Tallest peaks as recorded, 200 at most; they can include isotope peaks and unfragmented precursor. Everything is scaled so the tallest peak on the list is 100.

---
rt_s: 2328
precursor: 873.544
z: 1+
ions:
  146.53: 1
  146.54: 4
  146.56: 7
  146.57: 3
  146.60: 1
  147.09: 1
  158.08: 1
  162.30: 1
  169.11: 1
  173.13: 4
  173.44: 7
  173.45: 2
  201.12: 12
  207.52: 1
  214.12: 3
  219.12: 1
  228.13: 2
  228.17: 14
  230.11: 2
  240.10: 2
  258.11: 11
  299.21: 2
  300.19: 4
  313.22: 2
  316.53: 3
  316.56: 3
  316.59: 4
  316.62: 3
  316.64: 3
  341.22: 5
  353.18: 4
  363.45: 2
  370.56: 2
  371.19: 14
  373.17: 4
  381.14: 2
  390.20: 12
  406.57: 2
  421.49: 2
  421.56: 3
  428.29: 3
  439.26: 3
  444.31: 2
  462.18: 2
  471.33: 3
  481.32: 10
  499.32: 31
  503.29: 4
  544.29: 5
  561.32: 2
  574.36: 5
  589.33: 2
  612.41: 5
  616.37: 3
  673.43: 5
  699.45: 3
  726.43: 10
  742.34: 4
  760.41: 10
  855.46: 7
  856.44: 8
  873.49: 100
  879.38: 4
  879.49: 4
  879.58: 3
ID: TVVKAISGV (confident)
Mods: none; Monoisotopic mass: 872.5331 Da; Matched intensity: 23%; Bond coverage: 6 of 8; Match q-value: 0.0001
Peak assignments:
a2 173.13
b2 201.12
internal VKA 299.21
b3 300.19
internal KAI 313.22
b4 428.29
a5 471.33
b5-H2O 481.32
b5 499.32
y6 574.36
b6 612.41
y7 673.43
b7 699.45

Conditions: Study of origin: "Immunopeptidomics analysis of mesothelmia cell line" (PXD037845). Species: Homo sapiens. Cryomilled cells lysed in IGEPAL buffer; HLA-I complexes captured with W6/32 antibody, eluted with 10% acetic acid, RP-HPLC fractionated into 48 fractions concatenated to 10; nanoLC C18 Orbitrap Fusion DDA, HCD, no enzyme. The samples were not digested with a protease. Mass spectrometer used: Orbitrap Fusion.